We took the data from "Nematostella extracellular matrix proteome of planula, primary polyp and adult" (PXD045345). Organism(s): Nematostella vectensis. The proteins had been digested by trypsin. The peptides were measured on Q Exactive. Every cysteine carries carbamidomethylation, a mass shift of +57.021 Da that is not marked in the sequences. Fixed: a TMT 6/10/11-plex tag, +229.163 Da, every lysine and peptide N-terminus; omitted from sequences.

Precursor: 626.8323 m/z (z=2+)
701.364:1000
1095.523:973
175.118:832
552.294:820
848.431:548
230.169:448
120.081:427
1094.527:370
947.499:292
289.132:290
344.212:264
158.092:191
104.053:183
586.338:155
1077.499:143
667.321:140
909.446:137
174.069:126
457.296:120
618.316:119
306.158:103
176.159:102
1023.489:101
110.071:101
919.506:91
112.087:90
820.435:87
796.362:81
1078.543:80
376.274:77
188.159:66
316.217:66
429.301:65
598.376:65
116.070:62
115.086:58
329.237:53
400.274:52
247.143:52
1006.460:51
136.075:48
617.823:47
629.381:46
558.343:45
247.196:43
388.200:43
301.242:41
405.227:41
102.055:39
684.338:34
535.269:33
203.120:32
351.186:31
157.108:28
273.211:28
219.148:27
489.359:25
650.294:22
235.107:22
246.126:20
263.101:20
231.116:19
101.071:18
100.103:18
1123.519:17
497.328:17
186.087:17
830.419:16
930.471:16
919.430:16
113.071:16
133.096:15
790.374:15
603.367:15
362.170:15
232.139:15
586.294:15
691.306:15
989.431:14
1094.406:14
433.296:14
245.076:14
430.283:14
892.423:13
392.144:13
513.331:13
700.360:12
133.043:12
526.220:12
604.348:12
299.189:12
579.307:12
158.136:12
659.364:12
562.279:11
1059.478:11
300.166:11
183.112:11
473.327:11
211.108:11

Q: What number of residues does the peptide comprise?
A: 8 residues in total.

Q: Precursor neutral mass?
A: The calculation (m/z − 1.00728) × 2 returns 1251.650 Da.

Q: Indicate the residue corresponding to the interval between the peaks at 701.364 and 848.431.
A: For a gap of 147.067, the match is phenylalanine (F), with residue mass 147.068.

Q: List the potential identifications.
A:
- NLEDFVMR | 99%

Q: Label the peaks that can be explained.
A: 175.118 y1; 306.158 y2; 405.227 y3; 552.294 y4; 667.321 y5; 796.362 y6; 909.446 y7; 344.212 b1; 457.296 b2; 586.338 b3; 701.364 b4; 848.431 b5; 947.499 b6; 1078.543 b7; 157.108 y1-H2O; 158.092 y1-NH3; 289.132 y2-NH3; 388.200 y3-NH3; 535.269 y4-NH3; 650.294 y5-NH3; 892.423 y7-NH3; 684.338 b4-NH3; 830.419 b5-H2O; 930.471 b6-NH3; 316.217 a1; 429.301 a2; 558.343 a3; 820.435 a5; 919.506 a6; 617.823 p-H2O++; 618.316 p-NH3++; 203.120 internal VM-CO; 219.148 internal FV-CO; 231.116 internal VM; 235.107 internal DF-CO; 245.076 internal ED; 247.143 internal FV; 263.101 internal DF; 362.170 internal DFV; 392.144 internal EDF; 102.055 immonium E; 104.053 immonium M; 112.087 immonium R-NH3; 120.081 immonium F; 230.169 tag ion

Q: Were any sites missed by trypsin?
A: Count: 0.

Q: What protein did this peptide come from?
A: Metaxin 2 (NEMVEDRAFT_v1g126254, A7SPN8), residues 228 to 235.